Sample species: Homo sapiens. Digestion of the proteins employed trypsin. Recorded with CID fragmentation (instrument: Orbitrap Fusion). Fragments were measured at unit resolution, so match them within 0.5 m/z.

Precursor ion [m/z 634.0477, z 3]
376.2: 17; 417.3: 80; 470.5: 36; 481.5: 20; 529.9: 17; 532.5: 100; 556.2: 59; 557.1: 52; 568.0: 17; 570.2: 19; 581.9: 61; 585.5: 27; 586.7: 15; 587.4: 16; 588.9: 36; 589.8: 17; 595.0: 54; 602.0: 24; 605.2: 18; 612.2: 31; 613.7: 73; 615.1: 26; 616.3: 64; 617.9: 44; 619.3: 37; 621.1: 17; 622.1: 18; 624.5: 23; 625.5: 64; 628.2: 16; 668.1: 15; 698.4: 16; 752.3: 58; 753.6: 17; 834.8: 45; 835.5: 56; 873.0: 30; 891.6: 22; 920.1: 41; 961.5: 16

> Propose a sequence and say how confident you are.
[TMT6plex]-K[TMT6plex]MDQPPQAK[Acetyl]K[TMT6plex]
Confidence in the match: 0.90

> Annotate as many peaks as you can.
376.2 y1; 417.3 b3²⁺; 470.5 y6²⁺; 481.5 b4²⁺; 529.9 b5²⁺; 587.4 b1; 628.2 p-H2O³⁺; 961.5 b4

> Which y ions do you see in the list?
y1 and y6.

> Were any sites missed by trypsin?
n = 1; after K1.